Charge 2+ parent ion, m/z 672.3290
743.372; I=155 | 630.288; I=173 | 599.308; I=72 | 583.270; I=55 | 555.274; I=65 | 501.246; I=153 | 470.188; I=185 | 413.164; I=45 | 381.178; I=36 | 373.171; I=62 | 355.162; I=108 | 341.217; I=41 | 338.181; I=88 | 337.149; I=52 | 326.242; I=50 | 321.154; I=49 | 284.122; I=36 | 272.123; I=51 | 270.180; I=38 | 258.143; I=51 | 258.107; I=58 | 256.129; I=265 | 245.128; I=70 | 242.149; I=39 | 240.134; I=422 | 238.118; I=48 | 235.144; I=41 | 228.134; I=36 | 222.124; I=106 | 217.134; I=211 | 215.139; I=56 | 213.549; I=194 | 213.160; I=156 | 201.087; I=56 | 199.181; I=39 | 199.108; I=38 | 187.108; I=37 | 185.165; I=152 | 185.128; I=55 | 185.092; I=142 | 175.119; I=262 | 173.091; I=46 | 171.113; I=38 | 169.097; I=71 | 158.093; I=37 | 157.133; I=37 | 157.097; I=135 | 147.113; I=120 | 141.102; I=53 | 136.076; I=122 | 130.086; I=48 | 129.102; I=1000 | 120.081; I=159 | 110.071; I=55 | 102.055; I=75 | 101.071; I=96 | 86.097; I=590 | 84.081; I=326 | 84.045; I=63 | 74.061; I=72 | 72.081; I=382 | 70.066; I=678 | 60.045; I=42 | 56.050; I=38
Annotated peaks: [(86.097, "immonium L/I"), (240.134, "b2-H2O"), (84.081, "immonium K-NH3"), (175.119, "y1"), (470.188, "b4-H2O"), (630.288, "y4"), (743.372, "y5"), (501.246, "y3"), (136.076, "immonium Y"), (355.162, "b3-H2O"), (338.181, "y2"), (102.055, "a1"), (84.045, "immonium E-H2O"), (373.171, "b3"), (583.270, "b5-H2O"), (258.143, "b2"), (321.154, "y2-NH3"), (158.093, "y1-NH3")]
Best match: EKDDILEYYR (99%)
Mods: none
Formula: C60H90N14O21
Precursor mass error: +2.2 ppm
Matched intensity: 36%
Backbone bonds with an ion: 7 of 9
Observed mass: 1342.643 Da

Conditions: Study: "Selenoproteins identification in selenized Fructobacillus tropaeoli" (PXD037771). Biological source: Fructobacillus tropaeoli. The study examines how the lactic acid bacterium Fructobacillus tropaeoli CRL 2034 makes selenoproteins. Cells were grown with 0 or 5 ppm selenium, and their cell-free extracts were separated by size-exclusion chromatography with selenium detection by ICP-MS. The main selenium peak was then digested and analysed by shotgun proteomics. Protease used: trypsin. The spectra come from Q Exactive HF, and fragmentation was by HCD.